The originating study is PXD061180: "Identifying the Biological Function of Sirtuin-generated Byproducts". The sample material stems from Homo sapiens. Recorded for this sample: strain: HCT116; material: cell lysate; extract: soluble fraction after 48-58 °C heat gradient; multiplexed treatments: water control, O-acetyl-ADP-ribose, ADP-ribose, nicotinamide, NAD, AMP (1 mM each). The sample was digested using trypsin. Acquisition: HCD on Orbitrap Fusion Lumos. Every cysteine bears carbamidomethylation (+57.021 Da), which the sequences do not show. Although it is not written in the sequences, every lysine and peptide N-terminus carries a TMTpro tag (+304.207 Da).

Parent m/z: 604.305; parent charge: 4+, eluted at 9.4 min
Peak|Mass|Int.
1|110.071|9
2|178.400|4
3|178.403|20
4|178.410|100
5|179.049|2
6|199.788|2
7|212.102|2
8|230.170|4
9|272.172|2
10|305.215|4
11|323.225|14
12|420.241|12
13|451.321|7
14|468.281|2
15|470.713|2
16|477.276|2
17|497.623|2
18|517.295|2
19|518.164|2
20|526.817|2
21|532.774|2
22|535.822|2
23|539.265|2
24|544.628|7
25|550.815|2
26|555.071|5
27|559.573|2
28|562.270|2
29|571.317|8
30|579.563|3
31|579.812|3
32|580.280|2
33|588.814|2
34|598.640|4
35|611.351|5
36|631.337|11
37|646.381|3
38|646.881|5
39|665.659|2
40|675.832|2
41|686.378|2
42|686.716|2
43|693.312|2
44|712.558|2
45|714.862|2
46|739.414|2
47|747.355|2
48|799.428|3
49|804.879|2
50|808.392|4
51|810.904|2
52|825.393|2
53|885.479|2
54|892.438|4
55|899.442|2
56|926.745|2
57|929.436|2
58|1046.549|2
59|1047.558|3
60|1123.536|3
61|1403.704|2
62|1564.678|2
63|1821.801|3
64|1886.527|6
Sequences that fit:
#1 DPNPAHQQVSHCQCK - firm
Mods: only the fixed ones
Elemental formula: C88[13C]14H162N28[15N]4O31S2
Backbone bonds with an ion: 10 of 14
Source protein: Protein tyrosine phosphatase domain-containing protein 1 (PTPDC1, A2A3K4)
Protein positions: 514-528
Observed mass: 2413.191 Da
Stretches of unproven order: P4-A5, H6-Q7, Q8-V9, S10-H11
Identified fragments: 451.32 is y1 | 611.35 is y2 | 739.41 is y3 | 899.44 is y4 | 1123.54 is y6 | 562.27 is y6++ | 675.83 is y8++ | 808.39 is y10++ | 539.27 is y10+++ | 892.44 is y12++ | 665.66 is y14+++ | 420.24 is b1 | 517.30 is b2 | 631.34 is b3 | 799.43 is b5 | 532.77 is b7++ | 110.07 is imm. H | 305.22 is tag ion